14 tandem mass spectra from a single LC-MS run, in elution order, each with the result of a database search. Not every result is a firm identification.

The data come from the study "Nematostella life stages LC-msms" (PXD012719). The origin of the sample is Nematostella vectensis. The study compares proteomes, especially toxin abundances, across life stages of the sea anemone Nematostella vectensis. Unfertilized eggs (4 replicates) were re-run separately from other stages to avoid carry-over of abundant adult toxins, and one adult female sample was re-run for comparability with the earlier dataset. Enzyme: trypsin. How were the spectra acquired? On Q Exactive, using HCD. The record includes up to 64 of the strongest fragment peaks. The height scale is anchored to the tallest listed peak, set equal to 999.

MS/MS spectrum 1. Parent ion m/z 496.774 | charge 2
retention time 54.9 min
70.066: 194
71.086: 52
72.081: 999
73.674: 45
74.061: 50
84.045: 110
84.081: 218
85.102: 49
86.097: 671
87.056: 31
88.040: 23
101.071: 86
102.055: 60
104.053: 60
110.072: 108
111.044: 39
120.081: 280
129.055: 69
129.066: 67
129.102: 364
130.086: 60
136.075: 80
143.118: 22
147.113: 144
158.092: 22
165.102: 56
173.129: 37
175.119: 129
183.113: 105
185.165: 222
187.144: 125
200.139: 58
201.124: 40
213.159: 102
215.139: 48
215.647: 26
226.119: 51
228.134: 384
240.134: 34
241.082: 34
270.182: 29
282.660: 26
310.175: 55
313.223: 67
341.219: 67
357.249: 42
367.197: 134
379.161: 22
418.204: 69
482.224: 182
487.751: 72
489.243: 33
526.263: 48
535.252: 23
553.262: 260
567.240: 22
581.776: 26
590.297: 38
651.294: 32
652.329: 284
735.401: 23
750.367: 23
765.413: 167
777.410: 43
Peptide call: AGVIVAN(deam)GYK
Certainty: almost certain, 99%
PTMs: deamidation on N7; Calculated mass: 991.5338 Da; Bonds covered: 8 of 9; Protein match: 3-keto-disaccharide hydrolase domain-containing protein (NEMVEDRAFT_v1g246689, A7SQ30); Residues whose order the peaks leave open: A1-G2
Peak labels: {"147.11": "y1", "310.18": "y2", "367.20": "y3", "482.22": "y4", "553.26": "y5", "652.33": "y6", "765.41": "y7", "129.07": "b2", "228.13": "b3", "341.22": "b4", "129.10": "y1-H2O", "130.09": "y1-NH3", "101.07": "a2", "200.14": "a3", "313.22": "a4", "185.17": "internal VI-CO", "213.16": "internal VI", "270.18": "internal GVI", "72.08": "Imm-V", "84.08": "Imm-K-NH3", "86.10": "Imm-L/I", "136.08": "Imm-Y"}

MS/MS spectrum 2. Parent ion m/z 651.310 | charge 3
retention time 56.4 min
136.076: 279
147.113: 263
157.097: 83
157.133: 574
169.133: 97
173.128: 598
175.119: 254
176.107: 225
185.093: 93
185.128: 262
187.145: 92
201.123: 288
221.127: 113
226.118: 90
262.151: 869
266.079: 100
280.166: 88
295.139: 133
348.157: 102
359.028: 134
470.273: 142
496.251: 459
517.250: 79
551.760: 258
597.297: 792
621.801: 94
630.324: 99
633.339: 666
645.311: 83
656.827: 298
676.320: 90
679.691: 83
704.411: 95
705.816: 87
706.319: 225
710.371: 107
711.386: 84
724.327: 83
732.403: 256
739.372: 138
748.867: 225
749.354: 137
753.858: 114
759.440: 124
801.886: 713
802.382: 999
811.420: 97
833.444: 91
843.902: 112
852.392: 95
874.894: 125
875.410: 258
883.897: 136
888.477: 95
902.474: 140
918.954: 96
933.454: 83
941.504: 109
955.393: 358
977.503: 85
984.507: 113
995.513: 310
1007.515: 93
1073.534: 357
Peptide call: SIM(ox)PSQEDIKEEAVDSR as its M+2 isotope
Certainty: about even, 60%
Not ruled out: another sequence or form - about even, 40%
Peak labels: {"175.12": "y1", "262.15": "y2", "676.32": "y6", "933.45": "y8", "801.89": "y14++", "875.41": "y15++", "201.12": "b2", "348.16": "b3", "173.13": "a2", "802.38": "y14++ iso1"}

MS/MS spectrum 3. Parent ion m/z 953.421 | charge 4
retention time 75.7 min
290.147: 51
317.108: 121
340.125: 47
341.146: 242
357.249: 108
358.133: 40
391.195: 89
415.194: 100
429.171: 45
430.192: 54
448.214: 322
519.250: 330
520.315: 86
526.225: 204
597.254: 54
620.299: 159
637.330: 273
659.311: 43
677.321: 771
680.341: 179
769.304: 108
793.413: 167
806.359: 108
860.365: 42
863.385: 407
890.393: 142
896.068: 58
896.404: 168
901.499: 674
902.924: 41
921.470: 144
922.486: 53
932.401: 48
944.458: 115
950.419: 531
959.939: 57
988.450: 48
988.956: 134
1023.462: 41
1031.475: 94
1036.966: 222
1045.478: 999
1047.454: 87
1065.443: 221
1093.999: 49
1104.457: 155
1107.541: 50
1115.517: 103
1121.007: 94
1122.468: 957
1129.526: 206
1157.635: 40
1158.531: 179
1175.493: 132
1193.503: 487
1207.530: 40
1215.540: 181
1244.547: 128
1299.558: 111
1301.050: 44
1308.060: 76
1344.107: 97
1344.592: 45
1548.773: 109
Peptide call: SNDLLHIQWTGSNSHNNGNPAGDGQAGDSGEGTAGTDR as its M+3 isotope
Certainty: almost certain, 98%
PTMs: none; Calculated mass: 3806.6501 Da; Bonds covered: 25 of 37; Protein match: Protein DD3-3 (NEMVEDRAFT_v1g237252, A7SGR6); Residues whose order the peaks leave open: S1-D3, L5-H6, T10-N16, G22-D23, G24-Q25, D37-R38
Peak labels: {"290.15": "y2", "391.20": "y3", "448.21": "y4", "519.25": "y5", "620.30": "y6", "677.32": "y7", "806.36": "y8", "863.39": "y9", "950.42": "y10", "1065.44": "y11", "1122.47": "y12", "1193.50": "y13", "597.25": "y13++", "317.11": "b3", "430.19": "b4", "680.34": "b6", "793.41": "b7", "921.47": "b8", "1107.54": "b9", "902.92": "b16++", "959.94": "b17++", "988.45": "b18++", "659.31": "b18+++", "1045.48": "b19++", "1094.00": "b20++", "1129.53": "b21++", "1215.54": "b23++", "896.07": "b26+++", "932.40": "y10-H2O", "1104.46": "y12-H2O", "1175.49": "y13-H2O", "1036.97": "b19-NH3++", "1121.01": "b21-NH3++", "1299.56": "b25-NH3++", "341.15": "internal PAGD", "358.13": "internal GDGQ", "526.23": "internal PAGDGQ", "896.40": "b26+++ iso1", "988.96": "b18++ iso1"}

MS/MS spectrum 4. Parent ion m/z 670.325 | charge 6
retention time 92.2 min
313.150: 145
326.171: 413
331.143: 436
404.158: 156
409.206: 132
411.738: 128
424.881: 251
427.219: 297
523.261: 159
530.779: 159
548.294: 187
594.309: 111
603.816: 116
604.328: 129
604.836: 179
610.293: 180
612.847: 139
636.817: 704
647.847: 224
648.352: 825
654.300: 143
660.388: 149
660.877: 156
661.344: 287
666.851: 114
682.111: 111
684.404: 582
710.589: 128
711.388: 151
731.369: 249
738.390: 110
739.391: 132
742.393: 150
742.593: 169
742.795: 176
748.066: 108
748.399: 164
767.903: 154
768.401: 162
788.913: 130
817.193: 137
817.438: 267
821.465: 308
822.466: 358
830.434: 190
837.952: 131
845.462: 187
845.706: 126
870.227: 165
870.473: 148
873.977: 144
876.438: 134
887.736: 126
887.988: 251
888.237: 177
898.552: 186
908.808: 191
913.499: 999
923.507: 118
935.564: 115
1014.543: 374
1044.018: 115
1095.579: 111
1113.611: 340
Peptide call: LGC(cam)PNFTFPNHTPTPGHGVTTSLFYPDMVVHQGHPR as its M+1 isotope
Certainty: about even, 55%
Not ruled out: another sequence or form - about even, 45%
Peak labels: {"594.31": "y5", "731.37": "y6", "830.43": "y7", "530.78": "y9++", "636.82": "y11++", "424.88": "y11+++", "331.14": "b3"}

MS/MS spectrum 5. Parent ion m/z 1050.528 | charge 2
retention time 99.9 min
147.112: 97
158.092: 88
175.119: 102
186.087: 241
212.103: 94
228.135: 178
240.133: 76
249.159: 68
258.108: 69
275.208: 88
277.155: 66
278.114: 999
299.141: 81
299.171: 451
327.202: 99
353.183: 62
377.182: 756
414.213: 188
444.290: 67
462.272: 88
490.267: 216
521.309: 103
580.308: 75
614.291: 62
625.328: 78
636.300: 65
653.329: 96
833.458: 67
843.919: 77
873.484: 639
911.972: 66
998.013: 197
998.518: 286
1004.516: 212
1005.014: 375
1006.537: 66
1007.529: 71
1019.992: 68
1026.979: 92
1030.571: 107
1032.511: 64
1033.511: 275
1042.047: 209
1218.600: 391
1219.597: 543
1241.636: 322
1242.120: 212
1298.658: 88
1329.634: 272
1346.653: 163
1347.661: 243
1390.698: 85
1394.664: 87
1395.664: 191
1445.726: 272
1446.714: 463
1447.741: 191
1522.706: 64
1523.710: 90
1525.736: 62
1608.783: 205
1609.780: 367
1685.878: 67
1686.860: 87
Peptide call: YNVLYVQGQC(cam)PGPTGGFLK as its M+2 isotope
Certainty: almost certain, 99%
PTMs: carbamidomethylation on C10; Calculated mass: 2097.0353 Da; Bonds covered: 10 of 18; Protein match: Large ribosomal subunit protein uL3m (NEMVEDRAFT_v1g128033, A7SQV4); Residues whose order the peaks leave open: Y1-N2, G8-Q9, P11-T14, G15-L18
Peak labels: {"147.11": "y1", "521.31": "y5", "873.48": "y9", "1033.51": "y10", "1218.60": "y12", "1346.65": "y13", "1445.73": "y14", "1608.78": "y15", "278.11": "b2", "377.18": "b3", "490.27": "b4", "653.33": "b5", "1329.63": "y13-NH3", "636.30": "b5-NH3", "462.27": "a4", "327.20": "internal NVL", "353.18": "internal PGPT", "1219.60": "y12 iso1", "1347.66": "y13 iso1", "1609.78": "y15 iso1"}

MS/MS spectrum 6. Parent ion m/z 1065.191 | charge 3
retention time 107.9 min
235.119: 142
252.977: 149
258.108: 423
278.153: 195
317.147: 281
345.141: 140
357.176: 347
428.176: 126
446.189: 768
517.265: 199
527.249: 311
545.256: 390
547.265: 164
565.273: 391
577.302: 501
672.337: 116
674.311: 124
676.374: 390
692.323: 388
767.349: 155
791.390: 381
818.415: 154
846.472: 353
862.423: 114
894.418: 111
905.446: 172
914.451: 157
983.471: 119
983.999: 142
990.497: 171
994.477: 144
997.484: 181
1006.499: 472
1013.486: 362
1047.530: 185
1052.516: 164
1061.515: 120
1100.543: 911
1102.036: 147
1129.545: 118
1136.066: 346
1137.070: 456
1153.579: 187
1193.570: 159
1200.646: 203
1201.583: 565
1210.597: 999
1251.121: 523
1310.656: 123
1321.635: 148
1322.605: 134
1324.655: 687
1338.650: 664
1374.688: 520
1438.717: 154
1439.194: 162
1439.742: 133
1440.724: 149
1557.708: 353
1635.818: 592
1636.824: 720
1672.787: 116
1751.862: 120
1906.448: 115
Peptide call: no reliable match

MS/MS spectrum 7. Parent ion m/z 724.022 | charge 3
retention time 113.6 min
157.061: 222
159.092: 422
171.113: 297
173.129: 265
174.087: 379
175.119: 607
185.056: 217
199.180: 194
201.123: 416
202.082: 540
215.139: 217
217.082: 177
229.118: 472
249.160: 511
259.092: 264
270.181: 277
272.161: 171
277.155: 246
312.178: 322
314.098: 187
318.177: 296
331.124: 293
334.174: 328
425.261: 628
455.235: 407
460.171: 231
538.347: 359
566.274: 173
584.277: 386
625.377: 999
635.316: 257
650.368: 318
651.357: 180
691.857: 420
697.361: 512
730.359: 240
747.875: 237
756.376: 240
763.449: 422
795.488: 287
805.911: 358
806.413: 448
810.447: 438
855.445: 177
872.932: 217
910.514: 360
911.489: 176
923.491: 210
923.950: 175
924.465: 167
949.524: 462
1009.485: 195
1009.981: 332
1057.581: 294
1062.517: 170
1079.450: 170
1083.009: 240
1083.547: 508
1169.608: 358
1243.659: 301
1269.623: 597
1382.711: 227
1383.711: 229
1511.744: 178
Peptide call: NSEEVVELGEC(cam)LLLEHGNK as its M+1 isotope
Certainty: almost certain, 99%
PTMs: carbamidomethylation on C11; Calculated mass: 2168.0419 Da; Bonds covered: 12 of 18; Protein match: ER membrane protein complex subunit 2 (NEMVEDRAFT_v1g110221, A7S9U3); Residues whose order the peaks leave open: N1-S2, G9-L12, G17-K19
Peak labels: {"318.18": "y3", "455.24": "y4", "584.28": "y5", "697.36": "y6", "810.45": "y7", "1269.62": "y11", "635.32": "y11++", "1382.71": "y12", "691.86": "y12++", "1511.74": "y13", "756.38": "y13++", "805.91": "y14++", "855.45": "y15++", "202.08": "b2", "331.12": "b3", "460.17": "b4", "566.27": "y5-H2O", "185.06": "b2-NH3", "314.10": "b3-NH3", "174.09": "a2", "806.41": "y14++ iso1", "1383.71": "y12 iso1"}

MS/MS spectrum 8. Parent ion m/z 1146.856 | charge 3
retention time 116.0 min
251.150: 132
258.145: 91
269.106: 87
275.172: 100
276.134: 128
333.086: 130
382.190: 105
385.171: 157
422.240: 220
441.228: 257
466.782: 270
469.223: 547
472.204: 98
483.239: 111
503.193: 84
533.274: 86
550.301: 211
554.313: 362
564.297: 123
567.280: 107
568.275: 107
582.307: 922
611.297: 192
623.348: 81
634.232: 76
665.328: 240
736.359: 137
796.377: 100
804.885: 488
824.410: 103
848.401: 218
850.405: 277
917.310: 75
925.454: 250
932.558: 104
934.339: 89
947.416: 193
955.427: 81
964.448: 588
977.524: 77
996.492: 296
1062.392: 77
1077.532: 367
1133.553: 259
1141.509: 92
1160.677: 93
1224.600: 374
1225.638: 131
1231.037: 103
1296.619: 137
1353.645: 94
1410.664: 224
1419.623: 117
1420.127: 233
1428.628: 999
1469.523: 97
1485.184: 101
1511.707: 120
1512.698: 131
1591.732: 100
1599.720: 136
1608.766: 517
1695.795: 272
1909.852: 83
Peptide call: VTMHLPANIGDYTDFYSSEYHATNVGTMFR as its M+1 isotope
Certainty: highly likely, 90%
PTMs: none; Calculated mass: 3436.5493 Da; Bonds covered: 12 of 29; Protein match: Fumarylacetoacetase (NEMVEDRAFT_v1g241460, A7RY01); Residues whose order the peaks leave open: V1-H4, P6-I9, G10-D14, F15-Y16, S18-E19, N24-V25, G26-R30
Peak labels: {"611.30": "y5", "824.41": "y7", "925.45": "y8", "996.49": "y9", "1133.55": "y10", "567.28": "y10++", "1296.62": "y11", "1512.70": "y13", "1599.72": "y14", "1909.85": "y16", "955.43": "y16++", "1231.04": "y21++", "1428.63": "y25++", "1485.18": "y26++", "469.22": "b4", "582.31": "b5", "977.52": "b9", "1419.62": "y25-H2O++", "1420.13": "y25-NH3++", "564.30": "b5-H2O", "441.23": "a4", "554.31": "a5", "258.15": "internal VGT", "382.19": "internal MHL", "483.24": "internal TMHL", "568.28": "internal PANIGD"}

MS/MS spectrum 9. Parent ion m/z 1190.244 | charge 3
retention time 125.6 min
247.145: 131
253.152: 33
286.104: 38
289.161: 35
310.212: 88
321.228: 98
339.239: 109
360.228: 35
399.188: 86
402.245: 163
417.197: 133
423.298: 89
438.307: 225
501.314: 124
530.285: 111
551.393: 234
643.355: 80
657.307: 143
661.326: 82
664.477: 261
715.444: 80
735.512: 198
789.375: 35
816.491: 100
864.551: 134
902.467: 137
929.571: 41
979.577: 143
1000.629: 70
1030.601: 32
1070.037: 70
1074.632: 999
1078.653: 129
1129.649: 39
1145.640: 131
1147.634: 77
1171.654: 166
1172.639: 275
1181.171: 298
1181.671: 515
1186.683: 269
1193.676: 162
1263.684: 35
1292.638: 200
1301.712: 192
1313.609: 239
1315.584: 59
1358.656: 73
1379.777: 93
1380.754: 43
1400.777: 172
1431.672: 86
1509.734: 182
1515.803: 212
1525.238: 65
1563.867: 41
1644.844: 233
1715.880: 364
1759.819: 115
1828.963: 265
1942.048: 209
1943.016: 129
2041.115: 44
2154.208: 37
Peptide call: VFLC(cam)SVFMPVC(cam)VQQISYPVPPC(cam)HSLC(cam)TSVR as its M+1 isotope
Certainty: about even, 60%
Not ruled out: another sequence or form - about even, 40%
Peak labels: {"1313.61": "y11", "657.31": "y11++", "1509.73": "y13", "1759.82": "y15", "1292.64": "y22++", "1431.67": "y24++", "247.15": "b2", "360.23": "b3"}

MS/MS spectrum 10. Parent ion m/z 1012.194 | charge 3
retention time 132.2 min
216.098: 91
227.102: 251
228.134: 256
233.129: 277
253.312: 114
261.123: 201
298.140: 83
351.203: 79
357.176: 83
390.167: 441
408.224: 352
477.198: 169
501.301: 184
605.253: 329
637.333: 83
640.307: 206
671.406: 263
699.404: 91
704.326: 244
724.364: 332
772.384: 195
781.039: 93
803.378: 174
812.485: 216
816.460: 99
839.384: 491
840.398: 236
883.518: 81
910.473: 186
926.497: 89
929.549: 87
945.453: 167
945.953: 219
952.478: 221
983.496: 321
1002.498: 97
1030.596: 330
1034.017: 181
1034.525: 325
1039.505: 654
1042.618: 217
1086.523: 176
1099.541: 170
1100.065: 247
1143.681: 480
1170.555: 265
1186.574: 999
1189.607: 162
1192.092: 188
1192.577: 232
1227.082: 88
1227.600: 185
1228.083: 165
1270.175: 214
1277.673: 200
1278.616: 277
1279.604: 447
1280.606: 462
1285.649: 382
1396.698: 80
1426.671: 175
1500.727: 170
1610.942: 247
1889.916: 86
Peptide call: TLKEINIAFLPYESQVFSLDSTQGFGK as its M+2 isotope
Certainty: almost certain, 99%
PTMs: none; Calculated mass: 3031.5543 Da; Bonds covered: 15 of 26; Protein match: Syntaxin binding protein 1 (NEMVEDRAFT_v1g98056, A7RYS1); Residues whose order the peaks leave open: T1-N6, P11-E13, S14-Q15, T22-Q23, F25-K27
Peak labels: {"351.20": "y3", "408.22": "y4", "637.33": "y6", "724.36": "y7", "839.38": "y8", "952.48": "y9", "1039.51": "y10", "1186.57": "y11", "1285.65": "y12", "1500.73": "y14", "1889.92": "y17", "945.45": "y17++", "699.40": "b6", "812.49": "b7", "883.52": "b8", "1030.60": "b9", "1143.68": "b10", "1189.61": "b21-H2O++", "671.41": "a6", "357.18": "internal EIN", "390.17": "internal PYE", "477.20": "internal PYES", "605.25": "internal PYESQ", "704.33": "internal PYESQV", "945.95": "y17++ iso1"}

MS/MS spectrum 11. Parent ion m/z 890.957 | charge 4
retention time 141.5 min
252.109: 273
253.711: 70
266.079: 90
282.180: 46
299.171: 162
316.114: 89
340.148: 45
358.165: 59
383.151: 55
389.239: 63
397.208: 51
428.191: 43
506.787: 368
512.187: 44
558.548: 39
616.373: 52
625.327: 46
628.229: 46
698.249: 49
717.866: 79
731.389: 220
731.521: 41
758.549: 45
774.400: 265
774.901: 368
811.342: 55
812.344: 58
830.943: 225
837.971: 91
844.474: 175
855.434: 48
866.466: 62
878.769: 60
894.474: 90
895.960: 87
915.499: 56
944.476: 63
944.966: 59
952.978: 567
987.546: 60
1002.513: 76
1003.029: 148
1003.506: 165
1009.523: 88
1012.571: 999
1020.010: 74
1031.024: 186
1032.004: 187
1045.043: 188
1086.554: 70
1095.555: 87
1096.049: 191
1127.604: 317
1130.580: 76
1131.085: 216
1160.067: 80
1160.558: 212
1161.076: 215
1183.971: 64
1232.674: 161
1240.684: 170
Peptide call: NHMEDALSLGRPLIIEDVGEELDPALDNILEK as its M+2 isotope
Certainty: almost certain, 99%
PTMs: none; Calculated mass: 3557.7923 Da; Bonds covered: 20 of 31; Protein match: Dynein heavy chain 5, axonemal (NEMVEDRAFT_v1g165696, A7S2L5); Residues whose order the peaks leave open: N1-H2, D5-A6, S8-L13, E16-D17, N28-I29, L30-K32
Peak labels: {"389.24": "y3", "616.37": "y5", "731.39": "y6", "844.47": "y7", "915.50": "y8", "1012.57": "y9", "506.79": "y9++", "1127.60": "y10", "1240.68": "y11", "252.11": "b2", "383.15": "b3", "512.19": "b4", "698.25": "b6", "811.34": "b7", "717.87": "b13++", "774.40": "b14++", "830.94": "b15++", "952.98": "b17++", "1002.51": "b18++", "1031.02": "b19++", "1095.56": "b20++", "1160.07": "b21++", "944.48": "b17-NH3++", "1086.55": "b20-H2O++", "282.18": "internal PAL", "316.11": "internal EDA", "397.21": "internal LDPA", "774.90": "b14++ iso1", "812.34": "b7 iso1", "1096.05": "b20++ iso1"}

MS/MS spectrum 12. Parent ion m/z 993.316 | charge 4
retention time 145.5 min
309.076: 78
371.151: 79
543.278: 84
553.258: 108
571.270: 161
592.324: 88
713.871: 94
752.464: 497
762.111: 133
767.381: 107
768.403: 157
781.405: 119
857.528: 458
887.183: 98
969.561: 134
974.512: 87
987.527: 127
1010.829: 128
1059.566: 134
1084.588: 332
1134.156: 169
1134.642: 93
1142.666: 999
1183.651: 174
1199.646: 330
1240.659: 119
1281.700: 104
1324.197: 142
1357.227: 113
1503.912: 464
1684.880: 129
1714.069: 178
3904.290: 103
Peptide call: KLGTEVELVDVGTETLPDGSTLPLPPVLLGILGSNPAKK as its M+2 isotope
Certainty: about even, 60%
Not ruled out: another sequence or form - about even, 40%
Peak labels: {"1503.91": "y15", "752.46": "y15++", "1714.07": "y17", "857.53": "y17++", "1142.67": "y23++", "762.11": "y23+++", "969.56": "b9", "1084.59": "b10", "1183.65": "b11", "592.32": "b11++", "1240.66": "b12", "1684.88": "b16", "1281.70": "b25++", "1134.16": "y23-NH3++", "571.27": "internal PDGSTL"}

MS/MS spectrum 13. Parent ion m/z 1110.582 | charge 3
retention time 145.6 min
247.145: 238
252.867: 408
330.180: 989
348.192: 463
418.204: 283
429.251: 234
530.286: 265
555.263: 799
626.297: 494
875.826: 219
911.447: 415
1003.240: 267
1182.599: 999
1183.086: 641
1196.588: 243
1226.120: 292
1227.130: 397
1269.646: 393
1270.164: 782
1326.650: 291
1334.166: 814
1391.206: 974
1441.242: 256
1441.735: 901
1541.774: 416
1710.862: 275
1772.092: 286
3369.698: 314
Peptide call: FVTVTIESSPALMLQGLEGSSLGVWVAHGEGR as its M+2 isotope
Certainty: highly likely, 90%
PTMs: none; Calculated mass: 3326.6969 Da; Bonds covered: 12 of 31; Protein match: Phosphoribosylformylglycinamidine synthase (NEMVEDRAFT_v1g79992, A7RFF5); Residues whose order the peaks leave open: F1-V2, T5-I6, P10-Q15, G16-V24, W25-V26, G29-R32
Peak labels: {"418.20": "y4", "555.26": "y5", "626.30": "y6", "911.45": "y8", "1710.86": "y17", "1182.60": "y23++", "1226.12": "y24++", "1269.65": "y25++", "1334.17": "y26++", "1441.24": "y28++", "247.15": "b2", "348.19": "b3", "330.18": "b3-H2O", "429.25": "b4-H2O", "1441.74": "y28++ iso1"}

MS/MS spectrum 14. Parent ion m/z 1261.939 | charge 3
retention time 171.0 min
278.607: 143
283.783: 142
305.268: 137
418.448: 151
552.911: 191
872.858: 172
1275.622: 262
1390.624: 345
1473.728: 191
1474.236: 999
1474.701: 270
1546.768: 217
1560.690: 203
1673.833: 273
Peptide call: SNFSQC(cam)LPIVSEAIEEASFLAVDAEFSGLNSHWK as its M+1 isotope
Certainty: about even, 55%
Not ruled out: another sequence or form - about even, 45%
Peak labels: {"1275.62": "y11", "1390.62": "y12", "1673.83": "y15", "1473.73": "y27++", "1546.77": "b14", "1474.24": "y27++ iso1"}